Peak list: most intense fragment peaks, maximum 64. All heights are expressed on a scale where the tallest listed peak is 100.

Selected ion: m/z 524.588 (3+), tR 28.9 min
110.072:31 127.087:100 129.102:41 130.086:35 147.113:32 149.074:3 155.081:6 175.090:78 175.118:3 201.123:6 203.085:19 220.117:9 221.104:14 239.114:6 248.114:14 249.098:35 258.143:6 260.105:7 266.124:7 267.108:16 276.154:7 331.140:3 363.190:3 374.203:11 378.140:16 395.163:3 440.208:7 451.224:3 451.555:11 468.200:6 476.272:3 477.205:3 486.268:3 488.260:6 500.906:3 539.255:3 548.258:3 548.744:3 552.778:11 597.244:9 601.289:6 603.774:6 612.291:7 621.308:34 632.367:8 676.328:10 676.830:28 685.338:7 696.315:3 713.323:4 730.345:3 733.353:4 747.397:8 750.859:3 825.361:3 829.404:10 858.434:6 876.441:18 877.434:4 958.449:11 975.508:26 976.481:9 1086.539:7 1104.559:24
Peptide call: AMQHEVEDRLSEK
Match confidence: firm
Other contenders: none found
Modifications: none
Bonds covered: 12 of 12
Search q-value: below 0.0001
Measured neutral mass: 1570.742 Da
Order not fixed by the main ion series: none
Annotation: a2 (175.090); y1-H2O (129.102); y1-NH3 (130.086); int. HE-H2O (249.098); y10^2 (621.308); y1 (147.113); Imm-H (110.072); y11-NH3^2 (676.830); y8 (975.508); y9 (1104.559); b2 (203.085); y7 (876.441); int. HE (267.108); y6^2 (374.203); y9^2 (552.778); y11-H2O^2 (676.328); b5 (597.244); y6 (747.397); y5 (632.367); y11^2 (685.338); int. MQ (260.105); a4 (440.208); int. QH (266.124); y2 (276.154); y9-H2O (1086.539); int. LS (201.123); int. HE-CO (239.114); y8^2 (488.260); y2-H2O (258.143); y7-H2O (858.434); b4 (468.200); b12^2 (713.323); b3 (331.140); y12^3 (500.906); y3 (363.190); y4 (476.272); y12^2 (750.859); int. RLSE (486.268); b6 (696.315); b9^2 (548.744); b7 (825.361)

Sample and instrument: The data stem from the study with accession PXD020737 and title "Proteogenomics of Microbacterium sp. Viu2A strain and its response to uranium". The specimen is from Microbacterium sp. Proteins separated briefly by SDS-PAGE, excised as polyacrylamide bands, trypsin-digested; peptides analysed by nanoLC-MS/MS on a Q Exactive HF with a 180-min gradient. Recorded for this sample: strain: Viu2A. Digestion protease: trypsin. Tandem mass spectra were obtained on Q Exactive HF.